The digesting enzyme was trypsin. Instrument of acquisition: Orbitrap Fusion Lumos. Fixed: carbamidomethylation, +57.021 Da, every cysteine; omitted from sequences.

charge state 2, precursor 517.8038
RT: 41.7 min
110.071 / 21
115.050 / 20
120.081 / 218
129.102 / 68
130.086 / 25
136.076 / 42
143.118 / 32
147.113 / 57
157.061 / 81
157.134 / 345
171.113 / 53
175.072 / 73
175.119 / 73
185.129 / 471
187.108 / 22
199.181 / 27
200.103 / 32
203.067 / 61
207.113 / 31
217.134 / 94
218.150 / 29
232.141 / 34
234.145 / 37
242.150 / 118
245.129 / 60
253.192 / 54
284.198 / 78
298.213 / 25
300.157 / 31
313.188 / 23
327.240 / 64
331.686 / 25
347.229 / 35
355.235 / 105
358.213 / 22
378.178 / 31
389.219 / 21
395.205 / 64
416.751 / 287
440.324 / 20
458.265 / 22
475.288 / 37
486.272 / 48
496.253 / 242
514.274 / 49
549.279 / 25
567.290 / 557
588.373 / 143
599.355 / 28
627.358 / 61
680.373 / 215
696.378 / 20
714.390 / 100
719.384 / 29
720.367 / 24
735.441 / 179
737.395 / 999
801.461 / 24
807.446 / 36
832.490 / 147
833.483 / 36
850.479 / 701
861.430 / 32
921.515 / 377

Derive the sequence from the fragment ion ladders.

The precursor, m/z 517.8038 with charge state 2+, has neutral mass 1033.593 Da.

y ladder, starting at 19.018 for water plus a proton, read from the C-terminus:
y1 175.119: +156.101 = R
y2 232.141: +57.022 = G
y3 395.205: +163.064 = Y
y4 496.253: +101.048 = T
y5 567.290: +71.037 = A
y6 680.373: +113.083 = L/I
y7 737.395: +57.022 = G
y8 850.479: +113.084 = L/I
y9 921.515: +71.036 = A
Subtract the last y ion from the whole peptide (MH+): 113.09 = L/I

b series, read from the N-terminus, beginning at a proton (1.007):
b2 185.129: +184.122 = a gap consistent with A + L/I
b3 298.213: +113.084 = L/I
b4 355.235: +57.022 = G

The match is IALGLATYGR (calculated mass 1033.592 Da). Note that the steps do not separate L from I.

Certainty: very high, 99%
Peak identities:
136.08,imm. Y
143.12,int(LG-28)
157.13,a2
171.11,int(LG)
175.12,y1
185.13,b2
232.14,y2
242.15,int(ALG)
284.20,int(LGL)
298.21,b3
327.24,a4
331.69,y6-18^2
355.24,b4
378.18,y3-17
395.21,y3
496.25,y4
549.28,y5-18
567.29,y5
680.37,y6
719.38,y7-18
720.37,y7-17
737.40,y7
850.48,y8
921.52,y9